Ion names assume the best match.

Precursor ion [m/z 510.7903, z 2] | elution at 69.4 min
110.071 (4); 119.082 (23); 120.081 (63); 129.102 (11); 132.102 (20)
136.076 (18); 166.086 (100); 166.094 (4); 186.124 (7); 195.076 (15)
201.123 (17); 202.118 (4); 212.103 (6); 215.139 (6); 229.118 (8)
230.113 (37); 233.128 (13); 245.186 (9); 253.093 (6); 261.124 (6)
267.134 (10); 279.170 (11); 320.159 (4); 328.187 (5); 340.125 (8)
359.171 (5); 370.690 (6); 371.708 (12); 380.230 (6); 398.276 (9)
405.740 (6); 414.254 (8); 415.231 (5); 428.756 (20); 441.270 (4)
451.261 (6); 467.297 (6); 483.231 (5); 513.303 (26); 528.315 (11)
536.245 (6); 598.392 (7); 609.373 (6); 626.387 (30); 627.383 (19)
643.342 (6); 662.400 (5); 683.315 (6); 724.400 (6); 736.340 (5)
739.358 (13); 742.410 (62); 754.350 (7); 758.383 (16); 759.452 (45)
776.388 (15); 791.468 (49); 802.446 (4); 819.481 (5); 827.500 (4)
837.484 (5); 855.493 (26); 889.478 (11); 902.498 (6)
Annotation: y1 = 166.086, y2 = 279.170, y7 = 791.468, b2 = 230.113, b4 = 415.231, b5 = 528.315, b6 = 627.383, b7 = 742.410, b7^2 = 371.708, b8 = 855.493, y8-17 = 902.498, y8-18^2 = 451.261, b2-18 = 212.103, b6-18 = 609.373, b7-18 = 724.400, b8-18 = 837.484, a2 = 202.118, a8 = 827.500, int(GK) = 186.124, int(DL-28) = 201.123, int(DL) = 229.118, int(IVD) = 328.187, int(GKIV) = 398.276, int(IVDL) = 441.270, F immonium = 120.081
Possible peptides: {"TQGKIVDLF": "99%"}
Molecular formula: C47H77N11O14; Precursor mass error: +0.9 ppm; Intensity explained: 54%; Protein match: Corticosteroid-binding globulin (SERPINA6, P08185); Organism: Homo sapiens; Order not fixed by the main ion series: T1-Q2, G3-K4
Probable co-eluting peptide: DHSPVFATF (2+, m/z 510.74): b2 = 253.093, y2 = 267.134, b3 = 340.125, b5 = 536.245, b6 = 683.315, b7 = 754.350

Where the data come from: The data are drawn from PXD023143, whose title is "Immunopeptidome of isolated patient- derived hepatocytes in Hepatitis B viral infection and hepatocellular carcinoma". Source organism: Homo sapiens. Sample details: extract: HLA-I bound peptides (immunoprecipitation). Digestion: none; peptides measured without protease treatment. These are HCD spectra acquired on Orbitrap Fusion Lumos.